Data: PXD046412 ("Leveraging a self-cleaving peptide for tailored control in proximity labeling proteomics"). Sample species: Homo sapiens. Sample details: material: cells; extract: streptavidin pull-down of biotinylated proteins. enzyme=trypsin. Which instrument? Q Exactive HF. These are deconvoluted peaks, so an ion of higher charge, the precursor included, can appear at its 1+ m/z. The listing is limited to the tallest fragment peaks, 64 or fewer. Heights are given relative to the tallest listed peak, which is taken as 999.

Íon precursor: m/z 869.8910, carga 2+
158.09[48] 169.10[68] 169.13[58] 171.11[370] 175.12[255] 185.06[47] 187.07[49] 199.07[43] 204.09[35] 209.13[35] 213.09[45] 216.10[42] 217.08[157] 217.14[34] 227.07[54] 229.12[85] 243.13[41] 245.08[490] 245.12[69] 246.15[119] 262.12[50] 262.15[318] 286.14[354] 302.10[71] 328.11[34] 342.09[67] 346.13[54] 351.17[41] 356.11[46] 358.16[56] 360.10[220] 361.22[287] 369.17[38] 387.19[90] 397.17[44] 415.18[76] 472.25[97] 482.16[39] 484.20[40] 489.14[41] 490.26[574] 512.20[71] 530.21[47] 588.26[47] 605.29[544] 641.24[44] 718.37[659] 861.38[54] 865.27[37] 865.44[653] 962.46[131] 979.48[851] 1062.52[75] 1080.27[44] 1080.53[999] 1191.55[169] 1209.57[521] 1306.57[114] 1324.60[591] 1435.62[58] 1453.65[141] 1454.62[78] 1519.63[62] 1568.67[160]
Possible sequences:
  GLDEDETNFLDEVSR (prob. 0.99)
Modifications: none | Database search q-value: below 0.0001 | Protein: PSME3-interacting protein (PSME3IP1, Q9GZU8) | Taxon: Homo sapiens | Neutral mass: 1737.767 Da
Interpreted peaks: 1080.53 -> y9; 979.48 -> y8; 718.37 -> y6; 865.44 -> y7; 1324.60 -> y11; 490.26 -> y4; 605.29 -> y5; 1209.57 -> y10; 245.08 -> internal DE; 171.11 -> b2; 286.14 -> b3; 262.15 -> y2; 361.22 -> y3; 175.12 -> y1; 360.10 -> internal DED; 1191.55 -> y10-H2O; 1568.67 -> y13; 217.08 -> internal DE-CO; 1453.65 -> y12; 962.46 -> y8-NH3; 472.25 -> y4-H2O; 387.19 -> a4; 229.12 -> internal LD; 415.18 -> b4; 1062.52 -> y9-H2O; 512.20 -> b5-H2O; 245.12 -> y2-NH3; 342.09 -> internal DED-H2O; 358.16 -> internal LDE; 227.07 -> internal DE-H2O; 346.13 -> internal DET; 861.38 -> prec-NH3++; 262.12 -> internal NF; 158.09 -> y1-NH3; 530.21 -> b5; 588.26 -> y5-NH3; 397.17 -> b4-H2O; 641.24 -> b6-H2O; 216.10 -> internal TN; 489.14 -> internal DEDE; 328.11 -> internal DET-H2O